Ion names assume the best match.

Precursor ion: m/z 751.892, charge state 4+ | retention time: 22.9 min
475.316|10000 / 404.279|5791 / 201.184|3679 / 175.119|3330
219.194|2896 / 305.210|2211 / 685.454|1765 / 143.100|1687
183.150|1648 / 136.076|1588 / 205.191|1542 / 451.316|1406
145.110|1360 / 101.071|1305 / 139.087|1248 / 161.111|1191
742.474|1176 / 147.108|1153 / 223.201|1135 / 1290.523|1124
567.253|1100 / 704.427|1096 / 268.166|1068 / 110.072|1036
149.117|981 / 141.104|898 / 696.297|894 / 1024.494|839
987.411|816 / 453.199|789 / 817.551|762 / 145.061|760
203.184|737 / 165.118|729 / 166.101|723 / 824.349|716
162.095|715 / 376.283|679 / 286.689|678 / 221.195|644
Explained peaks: Q immonium (101.071), Y immonium (136.076), GS internal (145.061), y1 (175.119), PIG internal (268.166), tag ion (305.210), a1 (376.283), b1 (404.279), b2 (475.316), y4 (567.253), b4 (685.454), y5 (696.297), b5 (742.474), y6 (824.349), y7 (987.411), y14++ (1024.494), y10 (1290.523)
Peptide call: (itraq8)-VAPIGSQPDK(itraq8)LSSEYQENYDR [99%]
Modifications: an iTRAQ 8-plex tag on the N-terminus and an iTRAQ 8-plex tag on K10 | Elemental formula: C117[13C]14H206N34[15N]2O44 | Explained intensity: 55% | Protein's organism: Acanthochromis polyacanthus | Observed mass: 3003.539 Da | Order not shown by the fragments: P3-I4, S6-Q7, P8-L11, S12-E14, N18-D20

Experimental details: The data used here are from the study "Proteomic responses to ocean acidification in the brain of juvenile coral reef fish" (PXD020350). Derived from Acanthochromis polyacanthus. The sample: material: whole brain; time: juvenile, 5 weeks old; extract: protein, tryptic peptides, SCX fractionated; mixed channels: control and elevated CO2 (short-term, long-term, inter-generational) for sensitive and tolerant parental phenotypes. Proteins were digested with trypsin. Acquired on Q Exactive HF.